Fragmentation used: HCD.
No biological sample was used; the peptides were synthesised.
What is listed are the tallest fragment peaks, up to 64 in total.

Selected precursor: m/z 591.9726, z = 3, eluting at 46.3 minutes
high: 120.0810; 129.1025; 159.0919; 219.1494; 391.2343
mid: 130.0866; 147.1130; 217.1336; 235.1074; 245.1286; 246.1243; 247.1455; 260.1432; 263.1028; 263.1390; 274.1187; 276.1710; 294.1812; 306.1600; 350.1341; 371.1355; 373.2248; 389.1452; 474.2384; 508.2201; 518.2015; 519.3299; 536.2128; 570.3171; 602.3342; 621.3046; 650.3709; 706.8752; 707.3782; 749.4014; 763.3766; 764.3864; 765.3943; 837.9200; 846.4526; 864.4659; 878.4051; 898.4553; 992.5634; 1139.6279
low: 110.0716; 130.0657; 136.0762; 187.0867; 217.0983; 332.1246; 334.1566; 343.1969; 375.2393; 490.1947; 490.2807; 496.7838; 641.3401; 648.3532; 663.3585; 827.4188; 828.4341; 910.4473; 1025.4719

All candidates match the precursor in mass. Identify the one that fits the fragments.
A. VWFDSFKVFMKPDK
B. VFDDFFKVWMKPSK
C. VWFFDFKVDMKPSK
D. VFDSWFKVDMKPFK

Answer: D (VFDSWFKVDMKPFK).

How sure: 0.99
Assignments: [(120.0810, "Imm-F"), (129.1025, "y1-H2O"), (130.0866, "y1-NH3"), (147.1130, "y1"), (159.0919, "Imm-W"), (217.1336, "int PF-CO"), (219.1494, "a2"), (235.1074, "int FD-CO"), (245.1286, "int PF"), (246.1243, "int SW-CO"), (247.1455, "b2"), (260.1432, "int MK"), (263.1028, "int FD"), (274.1187, "int SW"), (276.1710, "y2-H2O"), (294.1812, "y2"), (306.1600, "int WF-CO"), (332.1246, "int FDS-H2O"), (334.1566, "int WF"), (343.1969, "int KVD"), (350.1341, "int FDS"), (371.1355, "int DSW-H2O"), (373.2248, "y3-H2O"), (375.2393, "int FKV"), (389.1452, "int DSW"), (391.2343, "y3"), (474.2384, "int KVDM"), (496.7838, "y8^2+"), (519.3299, "y4"), (536.2128, "int FDSW"), (570.3171, "y9^2+"), (650.3709, "y5"), (663.3585, "y10^2+"), (706.8752, "y11^2+"), (707.3782, "y11^2+ M+1"), (764.3864, "y12^2+"), (765.3943, "y6"), (837.9200, "y13^2+"), (846.4526, "y7-H2O"), (864.4659, "y7"), (910.4473, "b7"), (992.5634, "y8"), (1139.6279, "y9")]